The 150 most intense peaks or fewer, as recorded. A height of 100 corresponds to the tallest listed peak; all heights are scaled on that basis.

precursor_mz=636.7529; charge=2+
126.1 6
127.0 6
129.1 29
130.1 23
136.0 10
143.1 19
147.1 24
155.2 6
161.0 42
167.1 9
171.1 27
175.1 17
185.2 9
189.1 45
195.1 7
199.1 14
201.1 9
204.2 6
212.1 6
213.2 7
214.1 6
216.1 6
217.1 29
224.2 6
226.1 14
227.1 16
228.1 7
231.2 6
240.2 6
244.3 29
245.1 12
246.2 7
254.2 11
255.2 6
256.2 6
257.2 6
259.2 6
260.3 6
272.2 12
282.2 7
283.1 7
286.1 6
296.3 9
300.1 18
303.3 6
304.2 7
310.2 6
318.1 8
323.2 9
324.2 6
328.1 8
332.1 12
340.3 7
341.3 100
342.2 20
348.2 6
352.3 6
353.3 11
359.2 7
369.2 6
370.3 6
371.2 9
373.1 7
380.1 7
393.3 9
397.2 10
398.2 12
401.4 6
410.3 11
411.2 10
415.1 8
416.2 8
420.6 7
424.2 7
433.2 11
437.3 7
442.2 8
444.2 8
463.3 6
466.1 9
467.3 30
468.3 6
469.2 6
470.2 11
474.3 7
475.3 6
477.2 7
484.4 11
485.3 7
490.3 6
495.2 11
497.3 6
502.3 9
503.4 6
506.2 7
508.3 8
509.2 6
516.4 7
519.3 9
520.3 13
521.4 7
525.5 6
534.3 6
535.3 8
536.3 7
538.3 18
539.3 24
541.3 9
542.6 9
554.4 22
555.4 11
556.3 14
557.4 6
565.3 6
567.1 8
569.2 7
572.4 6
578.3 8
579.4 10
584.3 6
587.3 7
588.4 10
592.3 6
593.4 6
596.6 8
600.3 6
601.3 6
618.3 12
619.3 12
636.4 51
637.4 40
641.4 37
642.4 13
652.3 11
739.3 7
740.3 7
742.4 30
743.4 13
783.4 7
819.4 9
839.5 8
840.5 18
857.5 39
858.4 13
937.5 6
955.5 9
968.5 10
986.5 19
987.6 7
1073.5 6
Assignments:
147.1	y(1)
244.3	y(2)
341.3	y(3)
508.3	y(4)
565.3	y(5)
652.3	y(6)
739.3	y(7)
840.5	y(8)
955.5	y(9)
189.1	b(2)
318.1	b(3)
433.2	b(4)
534.3	b(5)
129.1	y(1)-H2O
323.2	y(3)-H2O
410.3	y(4)-H3PO4
467.3	y(5)-H3PO4
554.4	y(6)-H3PO4
641.4	y(7)-H3PO4
742.4	y(8)-H3PO4
857.5	y(9)-H3PO4
937.5	y(9)-H2O
986.5	y(10)-H3PO4
1073.5	y(11)-H3PO4
171.1	b(2)-H2O
300.1	b(3)-H2O
415.1	b(4)-H2O
161.0	a(2)
468.3	y(5)-H3PO4 13C
555.4	y(6)-H3PO4 13C
642.4	y(7)-H3PO4 13C
743.4	y(8)-H3PO4 13C
858.4	y(9)-H3PO4 13C
987.6	y(10)-H3PO4 13C
Shortlist:
1. TSEDTSSGS[+79.9663]PPK: 90%
2. TSEDTSS[+79.9663]GSPPK: 10%
Localization is not certain.
Modified residues: phosphorylation on S9 | Elemental formula: C47H78N13O26P | Theoretical neutral mass: 1271.4919 Da | Intensity explained: 38% | Bonds covered: 10 of 11 | Protein match: Apoptosis inhibitor 5 (Api5, O35841) | Taxon: Mus musculus | Order taken from the database: T1-S2

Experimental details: The specimen is from Mus musculus. Instrument | Orbitrap Fusion Lumos. Fragment masses are of low resolution, good to about 0.5 m/z.